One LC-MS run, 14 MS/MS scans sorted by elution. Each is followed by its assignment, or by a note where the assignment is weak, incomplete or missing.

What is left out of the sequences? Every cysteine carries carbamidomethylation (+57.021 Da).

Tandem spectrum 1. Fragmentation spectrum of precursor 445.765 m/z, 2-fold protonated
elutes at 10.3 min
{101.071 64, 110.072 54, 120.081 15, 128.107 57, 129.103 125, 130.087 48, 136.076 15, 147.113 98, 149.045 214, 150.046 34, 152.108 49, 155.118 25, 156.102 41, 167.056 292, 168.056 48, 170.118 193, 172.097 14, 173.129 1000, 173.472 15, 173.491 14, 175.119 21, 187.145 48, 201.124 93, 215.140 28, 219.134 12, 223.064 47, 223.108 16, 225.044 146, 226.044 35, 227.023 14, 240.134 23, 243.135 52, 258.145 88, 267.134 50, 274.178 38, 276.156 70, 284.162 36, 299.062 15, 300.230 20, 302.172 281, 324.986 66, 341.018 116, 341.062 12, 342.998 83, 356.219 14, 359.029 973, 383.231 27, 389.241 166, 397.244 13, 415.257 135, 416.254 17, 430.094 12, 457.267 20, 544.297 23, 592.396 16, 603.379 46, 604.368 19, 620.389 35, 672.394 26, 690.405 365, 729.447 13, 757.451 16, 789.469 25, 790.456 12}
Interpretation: TVSK[+86.0368]LEK [90%]
Observed mass: 889.515 Da
Fragment annotation: 129.10 y1-H2O+ | 130.09 y1-NH3+ | 147.11 y1+ | 173.13 a2+ | 201.12 b2+ | 243.14 b4-NH3++ | 258.15 y2-H2O+ | 276.16 y2+ | 389.24 y3+ | 397.24 internal SK[+86.0368]L-H2O | 415.26 internal SK[+86.0368]L | 457.27 internal K[+86.0368]LE | 544.30 internal SK[+86.0368]LE | 603.38 y4+ | 672.39 y5-H2O+ | 690.41 y5+ | 789.47 y6+

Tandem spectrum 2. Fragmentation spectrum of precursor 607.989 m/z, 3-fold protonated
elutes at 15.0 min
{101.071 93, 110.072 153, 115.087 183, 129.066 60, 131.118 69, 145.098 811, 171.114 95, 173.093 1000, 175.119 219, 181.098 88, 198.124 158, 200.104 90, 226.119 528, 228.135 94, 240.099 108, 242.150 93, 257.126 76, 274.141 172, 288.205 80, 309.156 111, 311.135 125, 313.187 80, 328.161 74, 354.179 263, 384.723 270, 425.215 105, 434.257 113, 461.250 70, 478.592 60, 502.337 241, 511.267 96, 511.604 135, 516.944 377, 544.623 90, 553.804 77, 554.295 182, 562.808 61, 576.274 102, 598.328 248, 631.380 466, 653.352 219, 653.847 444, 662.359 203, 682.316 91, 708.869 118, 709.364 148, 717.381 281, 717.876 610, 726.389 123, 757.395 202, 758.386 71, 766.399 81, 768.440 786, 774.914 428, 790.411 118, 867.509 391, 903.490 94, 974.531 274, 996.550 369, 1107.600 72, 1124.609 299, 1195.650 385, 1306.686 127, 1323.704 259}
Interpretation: TATPQQAQEVHEK[+86.0368]LR [90%]
Observed mass: 1820.945 Da
Fragment annotation: 101.07 Imm-Q | 110.07 Imm-H | 145.10 a2+ | 173.09 b2+ | 175.12 y1+ | 198.12 internal PQ-CO | 200.10 internal QA | 226.12 internal PQ | 257.13 internal QQ | 274.14 b3+ | 288.21 y2+ | 328.16 internal QQA | 354.18 internal PQQ | 384.72 y5++ | 425.22 internal PQQA | 434.26 y6++ | 502.34 y3+ | 516.94 y12+++ | 553.80 y8-H2O++ | 554.30 y8-NH3++ | 562.81 y8++ | 598.33 y9++ | 631.38 y4+ | 653.35 y10-H2O++ | 653.85 y10-NH3++ | 662.36 y10++ | 682.32 internal PQQAQE | 717.38 y11-H2O++ | 717.88 y11-NH3++ | 726.39 y11++ | 766.40 y12-NH3++ | 768.44 y5+ | 774.91 y12++ | 867.51 y6+ | 996.55 y7+ | 1124.61 y8+ | 1195.65 y9+ | 1306.69 y10-NH3+ | 1323.70 y10+

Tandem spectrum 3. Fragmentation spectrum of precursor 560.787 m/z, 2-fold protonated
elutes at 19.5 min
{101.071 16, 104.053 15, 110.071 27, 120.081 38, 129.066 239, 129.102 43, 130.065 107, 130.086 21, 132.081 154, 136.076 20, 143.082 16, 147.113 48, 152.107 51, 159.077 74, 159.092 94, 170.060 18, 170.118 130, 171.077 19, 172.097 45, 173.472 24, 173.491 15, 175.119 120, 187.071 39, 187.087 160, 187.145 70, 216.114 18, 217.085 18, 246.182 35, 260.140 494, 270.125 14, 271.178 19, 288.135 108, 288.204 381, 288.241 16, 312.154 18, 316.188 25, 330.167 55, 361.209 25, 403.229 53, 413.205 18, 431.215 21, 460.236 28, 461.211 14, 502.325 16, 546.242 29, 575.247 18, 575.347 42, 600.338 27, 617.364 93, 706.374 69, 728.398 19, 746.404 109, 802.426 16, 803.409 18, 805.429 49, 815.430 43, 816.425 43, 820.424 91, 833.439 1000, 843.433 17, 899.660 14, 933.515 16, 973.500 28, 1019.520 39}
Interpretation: TWSEK[+86.0368]DLR [90%]
Observed mass: 1119.559 Da
Fragment annotation: 159.09 Imm-W | 175.12 y1+ | 217.09 internal SE | 260.14 a2+ | 270.13 b2-H2O+ | 271.18 y2-NH3+ | 288.14 b2+ | 288.20 y2+ | 330.17 internal K[+86.0368]D | 403.23 y3+ | 413.21 internal SEK[+86.0368]-H2O | 431.22 internal SEK[+86.0368] | 546.24 internal SEK[+86.0368]D | 600.34 y4-NH3+ | 617.36 y4+ | 728.40 y5-H2O+ | 746.40 y5+ | 815.43 y6-H2O+ | 833.44 y6+ | 1019.52 y7+

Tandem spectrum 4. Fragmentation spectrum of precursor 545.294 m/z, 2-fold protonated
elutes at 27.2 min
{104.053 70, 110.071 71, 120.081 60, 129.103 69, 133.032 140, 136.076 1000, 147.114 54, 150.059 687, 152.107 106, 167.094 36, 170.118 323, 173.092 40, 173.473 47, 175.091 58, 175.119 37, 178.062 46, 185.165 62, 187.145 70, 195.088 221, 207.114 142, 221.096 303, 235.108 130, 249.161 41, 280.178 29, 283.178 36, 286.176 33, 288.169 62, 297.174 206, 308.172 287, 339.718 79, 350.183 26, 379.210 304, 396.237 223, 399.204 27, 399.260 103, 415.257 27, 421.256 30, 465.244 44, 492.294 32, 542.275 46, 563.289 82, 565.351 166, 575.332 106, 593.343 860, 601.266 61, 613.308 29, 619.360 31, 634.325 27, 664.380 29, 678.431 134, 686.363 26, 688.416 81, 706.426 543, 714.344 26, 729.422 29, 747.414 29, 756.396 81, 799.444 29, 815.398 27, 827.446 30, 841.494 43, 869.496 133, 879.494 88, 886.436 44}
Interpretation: GHLAK[+86.0368]IYAM [90%]
Observed mass: 1088.573 Da
Fragment annotation: 104.05 Imm-M | 110.07 Imm-H | 136.08 Imm-Y | 150.06 y1+ | 167.09 a2+ | 195.09 b2+ | 207.11 internal YA-CO | 221.10 y2+ | 235.11 internal YA | 280.18 a3+ | 286.18 internal AK[+86.0368] | 288.17 b5-H2O++ | 297.17 b5++ | 308.17 b3+ | 379.21 b4+ | 399.26 internal LAK[+86.0368] | 565.35 a5+ | 575.33 b5-H2O+ | 593.34 b5+ | 678.43 a6+ | 688.42 b6-H2O+ | 706.43 b6+ | 841.49 a7+ | 869.50 b7+

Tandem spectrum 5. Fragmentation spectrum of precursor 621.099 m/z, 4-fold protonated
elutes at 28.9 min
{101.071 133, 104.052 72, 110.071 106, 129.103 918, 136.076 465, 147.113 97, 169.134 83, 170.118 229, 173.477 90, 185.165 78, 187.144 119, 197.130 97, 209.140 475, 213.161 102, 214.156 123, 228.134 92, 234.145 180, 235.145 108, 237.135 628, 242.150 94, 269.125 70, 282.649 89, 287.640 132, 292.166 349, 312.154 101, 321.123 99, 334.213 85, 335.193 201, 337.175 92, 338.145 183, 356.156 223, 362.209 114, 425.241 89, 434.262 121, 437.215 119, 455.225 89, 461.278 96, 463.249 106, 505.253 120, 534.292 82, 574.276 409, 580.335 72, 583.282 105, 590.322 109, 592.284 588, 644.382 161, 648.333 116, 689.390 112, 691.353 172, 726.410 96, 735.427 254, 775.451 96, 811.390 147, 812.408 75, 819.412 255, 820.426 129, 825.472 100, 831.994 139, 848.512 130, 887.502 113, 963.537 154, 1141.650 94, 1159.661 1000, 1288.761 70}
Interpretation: HVPGGGSVQIVYKPVDLSK[+86.0368]VTSK [85%]; something else [15%]
Observed mass: 2480.367 Da
Fragment annotation: 101.07 Imm-Q | 110.07 Imm-H | 129.10 y1-H2O+ | 136.08 Imm-Y | 147.11 y1+ | 169.13 internal VP-CO | 185.17 internal IV-CO | 197.13 internal VP | 209.14 a2+ | 213.16 internal IV | 214.16 internal QI-CO | 228.13 internal VQ | 234.15 y2+ | 237.14 b2+ | 242.15 internal QI | 269.13 internal PGGG | 287.64 b7-H2O++ | 292.17 internal YK | 312.15 internal PVD | 335.19 y3+ | 337.18 b8-H2O++ | 356.16 internal PGGGS | 425.24 internal PVDL | 434.26 y4+ | 455.23 internal PGGGSV | 505.25 b6+ | 574.28 b7-H2O+ | 580.34 y10++ | 592.28 b7+ | 644.38 y11++ | 691.35 b8+ | 726.41 internal PVDLSK[+86.0368] | 735.43 y6+ | 775.45 y13++ | 819.41 b9+ | 831.99 y14++ | 848.51 y7+ | 887.50 y15-NH3++ | 963.54 y8+ | 1141.65 y10-H2O+ | 1159.66 y10+

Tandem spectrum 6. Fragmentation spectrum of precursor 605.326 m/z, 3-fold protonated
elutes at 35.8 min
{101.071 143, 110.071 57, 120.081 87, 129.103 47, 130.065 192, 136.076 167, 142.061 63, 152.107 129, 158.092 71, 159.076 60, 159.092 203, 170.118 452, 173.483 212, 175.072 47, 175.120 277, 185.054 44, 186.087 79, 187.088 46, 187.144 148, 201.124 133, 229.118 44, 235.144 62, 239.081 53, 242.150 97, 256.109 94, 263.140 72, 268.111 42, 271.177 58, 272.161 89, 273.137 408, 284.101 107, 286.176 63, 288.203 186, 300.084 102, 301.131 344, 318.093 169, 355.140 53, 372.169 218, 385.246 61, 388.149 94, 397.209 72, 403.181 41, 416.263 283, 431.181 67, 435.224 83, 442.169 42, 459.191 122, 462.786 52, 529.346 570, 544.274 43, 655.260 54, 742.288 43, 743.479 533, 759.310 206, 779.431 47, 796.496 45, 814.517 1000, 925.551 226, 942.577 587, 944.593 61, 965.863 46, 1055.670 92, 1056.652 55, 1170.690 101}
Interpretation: NWASGQDLQAK[+86.0368]LQLR [90%]
Observed mass: 1812.956 Da
Fragment annotation: 101.07 Imm-Q | 158.09 y1-NH3+ | 159.08 internal AS | 159.09 Imm-W | 175.12 y1+ | 186.09 internal GQ | 201.12 internal DL-CO | 229.12 internal DL | 242.15 internal LQ | 271.18 y2-NH3+ | 273.14 a2+ | 284.10 b2-NH3+ | 286.18 internal AK[+86.0368] | 288.20 y2+ | 301.13 b2+ | 355.14 b3-NH3+ | 372.17 b3+ | 388.15 internal SGQD | 416.26 y3+ | 442.17 b4-NH3+ | 529.35 y4+ | 742.29 b7-NH3+ | 743.48 y5+ | 759.31 b7+ | 814.52 y6+ | 925.55 y7-NH3+ | 942.58 y7+ | 1055.67 y8+ | 1170.69 y9+

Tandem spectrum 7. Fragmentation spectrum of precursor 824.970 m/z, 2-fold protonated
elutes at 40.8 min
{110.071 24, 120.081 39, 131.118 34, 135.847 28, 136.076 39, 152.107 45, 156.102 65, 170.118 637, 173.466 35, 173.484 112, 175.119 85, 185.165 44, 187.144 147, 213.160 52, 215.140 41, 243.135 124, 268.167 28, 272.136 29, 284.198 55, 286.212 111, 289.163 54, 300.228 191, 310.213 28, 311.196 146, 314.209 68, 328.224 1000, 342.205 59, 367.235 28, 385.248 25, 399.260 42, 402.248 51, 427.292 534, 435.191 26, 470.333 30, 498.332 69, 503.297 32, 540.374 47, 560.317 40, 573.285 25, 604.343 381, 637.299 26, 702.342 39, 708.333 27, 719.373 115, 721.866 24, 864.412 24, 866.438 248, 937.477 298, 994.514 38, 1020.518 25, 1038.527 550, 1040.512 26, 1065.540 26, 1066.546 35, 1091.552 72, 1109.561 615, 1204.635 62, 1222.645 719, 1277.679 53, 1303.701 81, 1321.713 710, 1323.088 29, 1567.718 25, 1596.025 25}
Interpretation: LK[+86.0368]VLATAFDTTLGGR [90%]
Observed mass: 1647.925 Da
Fragment annotation: 120.08 Imm-F | 175.12 y1+ | 185.17 internal VL-CO | 187.14 internal TL-CO | 213.16 internal VL | 215.14 internal TL | 272.14 y3-NH3+ | 284.20 internal VLA | 286.21 internal K[+86.0368]V-CO | 289.16 y3+ | 300.23 a2+ | 310.21 b2-H2O+ | 311.20 b2-NH3+ | 314.21 internal K[+86.0368]V | 328.22 b2+ | 385.25 internal VLAT | 402.25 y4+ | 427.29 b3+ | 435.19 internal TAFD | 498.33 internal K[+86.0368]VLA | 503.30 y5+ | 540.37 b4+ | 604.34 y6+ | 702.34 y7-NH3+ | 719.37 y7+ | 866.44 y8+ | 937.48 y9+ | 1020.52 y10-H2O+ | 1038.53 y10+ | 1091.55 y11-H2O+ | 1109.56 y11+ | 1204.64 y12-H2O+ | 1222.65 y12+ | 1303.70 y13-H2O+ | 1321.71 y13+

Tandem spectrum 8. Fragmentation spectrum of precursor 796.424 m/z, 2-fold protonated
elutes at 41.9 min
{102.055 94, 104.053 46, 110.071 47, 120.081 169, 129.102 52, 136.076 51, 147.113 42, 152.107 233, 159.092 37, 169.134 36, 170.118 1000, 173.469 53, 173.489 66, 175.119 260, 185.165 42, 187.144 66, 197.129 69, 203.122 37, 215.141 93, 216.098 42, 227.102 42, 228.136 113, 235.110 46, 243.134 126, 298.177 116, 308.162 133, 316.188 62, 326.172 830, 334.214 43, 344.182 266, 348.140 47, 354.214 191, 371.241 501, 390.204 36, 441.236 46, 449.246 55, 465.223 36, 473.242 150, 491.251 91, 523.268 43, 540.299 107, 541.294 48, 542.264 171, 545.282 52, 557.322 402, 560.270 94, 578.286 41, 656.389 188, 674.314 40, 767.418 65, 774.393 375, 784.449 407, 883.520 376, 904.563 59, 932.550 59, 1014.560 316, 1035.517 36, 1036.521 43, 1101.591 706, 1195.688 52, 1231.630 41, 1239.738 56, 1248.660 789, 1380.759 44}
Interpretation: EK[+86.0368]FSMVQVWPVR [90%]
Observed mass: 1590.833 Da
Fragment annotation: 102.06 a1+ | 104.05 Imm-M | 120.08 Imm-F | 159.09 Imm-W | 169.13 internal PV-CO | 175.12 y1+ | 197.13 internal PV | 228.14 internal VQ | 235.11 internal FS | 316.19 a2+ | 326.17 b2-H2O+ | 344.18 b2+ | 354.21 y3-NH3+ | 371.24 y3+ | 473.24 b3-H2O+ | 491.25 b3+ | 540.30 y4-NH3+ | 557.32 y4+ | 560.27 b4-H2O+ | 578.29 b4+ | 656.39 y5+ | 767.42 y6-NH3+ | 784.45 y6+ | 883.52 y7+ | 1014.56 y8+ | 1035.52 b8+ | 1036.52 b8+ isotope | 1101.59 y9+ | 1231.63 y10-NH3+ | 1248.66 y10+

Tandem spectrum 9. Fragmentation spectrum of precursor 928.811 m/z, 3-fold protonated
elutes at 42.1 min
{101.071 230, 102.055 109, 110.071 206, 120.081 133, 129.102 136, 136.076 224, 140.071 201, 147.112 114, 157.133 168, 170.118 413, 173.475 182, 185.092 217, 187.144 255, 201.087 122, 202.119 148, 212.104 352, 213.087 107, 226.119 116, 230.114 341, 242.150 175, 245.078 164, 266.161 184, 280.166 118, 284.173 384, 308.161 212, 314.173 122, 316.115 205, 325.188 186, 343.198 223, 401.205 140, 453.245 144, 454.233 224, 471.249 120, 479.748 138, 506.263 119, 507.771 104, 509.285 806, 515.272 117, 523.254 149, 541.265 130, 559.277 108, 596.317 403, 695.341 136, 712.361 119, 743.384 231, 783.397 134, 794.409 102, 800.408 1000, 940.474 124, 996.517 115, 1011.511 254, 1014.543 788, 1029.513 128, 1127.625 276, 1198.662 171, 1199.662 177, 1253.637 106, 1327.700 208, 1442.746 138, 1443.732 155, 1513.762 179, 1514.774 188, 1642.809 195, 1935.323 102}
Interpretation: QTLQSATVEAIEADEAIK[+86.0368]GFSPQHK [90%]
Observed mass: 2783.411 Da
Fragment annotation: 101.07 a1+ | 102.06 Imm-E | 110.07 Imm-H | 120.08 Imm-F | 129.10 y1-H2O+ | 147.11 y1+ | 185.09 internal SP | 201.09 internal EA | 202.12 a2+ | 212.10 b2-H2O+ | 213.09 b2-NH3+ | 226.12 internal PQ | 230.11 b2+ | 242.15 internal LQ | 245.08 internal DE | 266.16 y2-H2O+ | 284.17 y2+ | 314.17 internal EAI | 316.12 internal EAD | 325.19 b3-H2O+ | 343.20 b3+ | 401.21 internal ATVE | 453.25 b4-H2O+ | 454.23 b4-NH3+ | 471.25 b4+ | 506.26 internal K[+86.0368]GFS | 507.77 y8++ | 509.29 y4+ | 541.27 b5-NH3+ | 596.32 y5+ | 712.36 b7-H2O+ | 743.38 y6+ | 800.41 y7+ | 940.47 b9-H2O+ | 996.52 y8-H2O+ | 1011.51 b10-H2O+ | 1014.54 y8+ | 1029.51 b10+ | 1127.63 y9+ | 1198.66 y10+ | 1199.66 y10+ isotope | 1253.64 b12-H2O+ | 1327.70 y11+ | 1442.75 y12+ | 1513.76 y13+ | 1514.77 y13+ isotope | 1642.81 y14+

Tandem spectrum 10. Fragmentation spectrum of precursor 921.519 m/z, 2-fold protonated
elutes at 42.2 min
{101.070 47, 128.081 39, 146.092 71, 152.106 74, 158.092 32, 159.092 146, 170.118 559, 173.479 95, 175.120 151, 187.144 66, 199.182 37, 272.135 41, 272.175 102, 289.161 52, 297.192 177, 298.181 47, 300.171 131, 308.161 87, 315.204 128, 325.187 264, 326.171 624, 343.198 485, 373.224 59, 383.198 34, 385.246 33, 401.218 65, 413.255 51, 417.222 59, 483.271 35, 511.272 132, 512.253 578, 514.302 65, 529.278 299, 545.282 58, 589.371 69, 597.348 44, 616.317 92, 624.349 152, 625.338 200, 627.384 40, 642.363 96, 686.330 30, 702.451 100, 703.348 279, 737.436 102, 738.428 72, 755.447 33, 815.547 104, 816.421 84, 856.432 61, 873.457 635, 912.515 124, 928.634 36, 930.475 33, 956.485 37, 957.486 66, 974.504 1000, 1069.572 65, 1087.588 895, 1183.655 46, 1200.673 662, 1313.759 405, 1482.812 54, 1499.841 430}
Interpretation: QK[+86.0368]WLLLTGISAQQNR [90%]
Observed mass: 1841.023 Da
Fragment annotation: 101.07 a1+ | 158.09 y1-NH3+ | 159.09 Imm-W | 175.12 y1+ | 272.14 y2-NH3+ | 272.18 internal WL-CO | 289.16 y2+ | 300.17 internal WL | 315.20 a2+ | 325.19 b2-H2O+ | 326.17 b2-NH3+ | 343.20 b2+ | 373.22 internal K[+86.0368]W-CO | 385.25 internal LLTG | 401.22 internal K[+86.0368]W | 413.26 internal WLL | 417.22 y3+ | 511.27 b3-H2O+ | 512.25 b3-NH3+ | 514.30 internal K[+86.0368]WL | 529.28 b3+ | 545.28 y4+ | 616.32 y5+ | 624.35 b4-H2O+ | 625.34 b4-NH3+ | 627.38 internal K[+86.0368]WLL | 642.36 b4+ | 686.33 y6-NH3+ | 703.35 y6+ | 737.44 b5-H2O+ | 755.45 b5+ | 856.43 y8-NH3+ | 873.46 y8+ | 912.52 precursor-H2O++ | 956.49 y9-H2O+ | 957.49 y9-NH3+ | 974.50 y9+ | 1069.57 y10-H2O+ | 1087.59 y10+ | 1183.66 y11-NH3+ | 1200.67 y11+ | 1313.76 y12+ | 1482.81 y13-NH3+ | 1499.84 y13+

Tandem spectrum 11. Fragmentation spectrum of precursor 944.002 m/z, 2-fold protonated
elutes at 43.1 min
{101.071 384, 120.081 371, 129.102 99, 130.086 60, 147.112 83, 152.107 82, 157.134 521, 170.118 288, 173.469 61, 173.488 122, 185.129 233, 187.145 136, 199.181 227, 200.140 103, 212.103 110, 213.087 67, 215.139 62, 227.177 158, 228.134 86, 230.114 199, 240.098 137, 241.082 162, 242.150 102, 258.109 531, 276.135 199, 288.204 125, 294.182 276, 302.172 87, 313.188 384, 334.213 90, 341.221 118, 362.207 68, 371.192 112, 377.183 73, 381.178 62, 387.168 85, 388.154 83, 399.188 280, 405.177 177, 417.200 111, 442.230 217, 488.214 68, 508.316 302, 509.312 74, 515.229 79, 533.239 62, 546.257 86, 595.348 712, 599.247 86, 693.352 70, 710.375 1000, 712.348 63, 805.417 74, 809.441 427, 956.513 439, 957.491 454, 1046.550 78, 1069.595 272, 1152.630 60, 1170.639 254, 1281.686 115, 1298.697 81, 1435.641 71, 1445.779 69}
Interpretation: AIQEFQTLFVDSK[+86.0368]FK [90%]
Observed mass: 1885.989 Da
Fragment annotation: 101.07 Imm-Q | 120.08 Imm-F | 129.10 y1-H2O+ | 130.09 y1-NH3+ | 147.11 y1+ | 157.13 a2+ | 185.13 b2+ | 187.15 internal TL-CO | 212.10 internal QT-H2O | 215.14 internal TL | 230.11 internal QT | 240.10 internal QE-H2O | 242.15 internal IQ | 258.11 internal QE | 276.14 internal FQ | 294.18 y2+ | 302.17 internal SK[+86.0368] | 313.19 b3+ | 334.21 internal K[+86.0368]F-CO | 362.21 internal K[+86.0368]F | 371.19 internal IQE | 377.18 internal FQT | 387.17 internal QEF-H2O | 399.19 internal DSK[+86.0368]-H2O | 405.18 internal QEF | 417.20 internal DSK[+86.0368] | 442.23 b4+ | 508.32 y3+ | 533.24 internal QEFQ | 595.35 y4+ | 693.35 y5-NH3+ | 710.38 y5+ | 809.44 y6+ | 956.51 y7+ | 1069.60 y8+ | 1152.63 y9-H2O+ | 1170.64 y9+ | 1281.69 y10-NH3+ | 1298.70 y10+ | 1445.78 y11+

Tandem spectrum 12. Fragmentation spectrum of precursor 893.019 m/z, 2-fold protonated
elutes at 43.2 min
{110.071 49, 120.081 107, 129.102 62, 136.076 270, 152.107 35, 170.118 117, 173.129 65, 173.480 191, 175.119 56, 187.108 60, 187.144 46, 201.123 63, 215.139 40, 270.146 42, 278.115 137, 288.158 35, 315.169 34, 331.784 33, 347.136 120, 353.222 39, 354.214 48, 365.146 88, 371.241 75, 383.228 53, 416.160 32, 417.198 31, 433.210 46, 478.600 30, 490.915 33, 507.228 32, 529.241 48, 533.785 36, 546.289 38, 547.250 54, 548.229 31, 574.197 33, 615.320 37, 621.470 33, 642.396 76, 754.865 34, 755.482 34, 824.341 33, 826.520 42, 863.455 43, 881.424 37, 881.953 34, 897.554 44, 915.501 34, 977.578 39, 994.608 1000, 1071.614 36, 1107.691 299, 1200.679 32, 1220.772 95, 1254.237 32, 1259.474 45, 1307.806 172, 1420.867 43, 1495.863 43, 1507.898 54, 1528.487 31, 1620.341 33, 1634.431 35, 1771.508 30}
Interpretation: YNSLSILPAALGK[+86.0368]PVR [90%]
Observed mass: 1784.023 Da
Fragment annotation: 136.08 Imm-Y | 173.13 internal SL-CO | 175.12 y1+ | 201.12 internal SL | 270.15 internal SLS-H2O | 278.12 b2+ | 288.16 internal SLS | 315.17 internal NSL | 347.14 b3-H2O+ | 353.22 internal LPAA | 354.21 y3-NH3+ | 365.15 b3+ | 371.24 y3+ | 547.25 b5-H2O+ | 548.23 b5-NH3+ | 642.40 y5+ | 755.48 y6+ | 826.52 y7+ | 897.55 y8+ | 977.58 y9-NH3+ | 994.61 y9+ | 1107.69 y10+ | 1200.68 b12+ | 1220.77 y11+ | 1307.81 y12+

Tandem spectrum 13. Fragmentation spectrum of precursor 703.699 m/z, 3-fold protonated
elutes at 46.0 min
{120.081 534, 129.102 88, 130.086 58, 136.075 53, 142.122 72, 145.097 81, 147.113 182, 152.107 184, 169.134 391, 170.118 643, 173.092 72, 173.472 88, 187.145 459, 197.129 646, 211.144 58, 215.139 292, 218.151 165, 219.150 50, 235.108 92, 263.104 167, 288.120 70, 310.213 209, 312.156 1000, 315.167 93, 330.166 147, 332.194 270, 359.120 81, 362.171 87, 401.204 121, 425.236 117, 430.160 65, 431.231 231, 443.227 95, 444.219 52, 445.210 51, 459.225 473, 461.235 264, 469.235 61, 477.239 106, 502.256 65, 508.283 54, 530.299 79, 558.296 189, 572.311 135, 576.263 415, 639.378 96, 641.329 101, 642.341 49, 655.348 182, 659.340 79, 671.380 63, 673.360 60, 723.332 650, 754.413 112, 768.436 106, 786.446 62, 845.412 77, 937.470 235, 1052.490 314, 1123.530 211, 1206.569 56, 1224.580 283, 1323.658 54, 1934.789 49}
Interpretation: ITLPVDFVTADK[+86.0368]FDENAK [90%]
Observed mass: 2108.075 Da
Fragment annotation: 120.08 Imm-F | 129.10 y1-H2O+ | 130.09 y1-NH3+ | 145.10 internal TA-CO | 147.11 y1+ | 173.09 internal TA | 187.15 a2+ | 197.13 b2-H2O+ | 211.14 internal LP | 215.14 b2+ | 218.15 y2+ | 235.11 internal DF-CO | 263.10 internal DF | 288.12 internal TAD | 310.21 b3-H2O+ | 312.16 internal PVD | 315.17 y3-NH3+ | 330.17 internal DK[+86.0368] | 332.19 y3+ | 359.12 internal DEN | 362.17 y6++ | 401.20 internal ADK[+86.0368] | 430.16 internal DENA | 443.23 y4-H2O+ | 459.23 internal PVDF | 461.24 y4+ | 469.24 y7++ | 477.24 internal DK[+86.0368]F | 558.30 internal PVDFV | 576.26 y5+ | 639.38 b6+ | 659.34 internal PVDFVT | 723.33 y6+ | 768.44 b7-H2O+ | 786.45 b7+ | 937.47 y7+ | 1052.49 y8+ | 1123.53 y9+ | 1206.57 y10-H2O+ | 1224.58 y10+ | 1323.66 y11+

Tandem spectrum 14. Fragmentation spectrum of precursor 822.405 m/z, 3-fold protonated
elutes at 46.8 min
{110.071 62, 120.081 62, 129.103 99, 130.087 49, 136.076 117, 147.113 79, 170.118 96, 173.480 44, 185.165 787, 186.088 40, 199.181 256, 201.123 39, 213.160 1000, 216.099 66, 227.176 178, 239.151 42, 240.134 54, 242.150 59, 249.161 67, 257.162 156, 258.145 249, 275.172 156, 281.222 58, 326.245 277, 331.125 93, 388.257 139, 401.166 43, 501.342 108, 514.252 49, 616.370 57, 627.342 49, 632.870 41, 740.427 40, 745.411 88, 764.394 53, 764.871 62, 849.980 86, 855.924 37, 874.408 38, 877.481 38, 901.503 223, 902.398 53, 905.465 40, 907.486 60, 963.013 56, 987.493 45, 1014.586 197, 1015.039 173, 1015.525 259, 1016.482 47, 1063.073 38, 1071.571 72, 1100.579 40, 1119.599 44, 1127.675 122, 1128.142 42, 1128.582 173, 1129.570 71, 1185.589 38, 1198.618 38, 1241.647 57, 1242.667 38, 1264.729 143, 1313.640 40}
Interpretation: IYANFFPYGDASK[+86.0368]FAEHVFR [35%]; something else [65%]
Observed mass: 2464.193 Da
Fragment annotation: 110.07 Imm-H | 120.08 Imm-F | 136.08 Imm-Y | 249.16 a2+ | 905.47 y7+ | 1016.48 b8+ | 1119.60 y8+

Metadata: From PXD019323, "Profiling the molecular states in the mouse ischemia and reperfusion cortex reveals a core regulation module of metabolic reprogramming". Taxonomy: Mus musculus. Digestion: trypsin. Measured on Q Exactive Plus (HCD).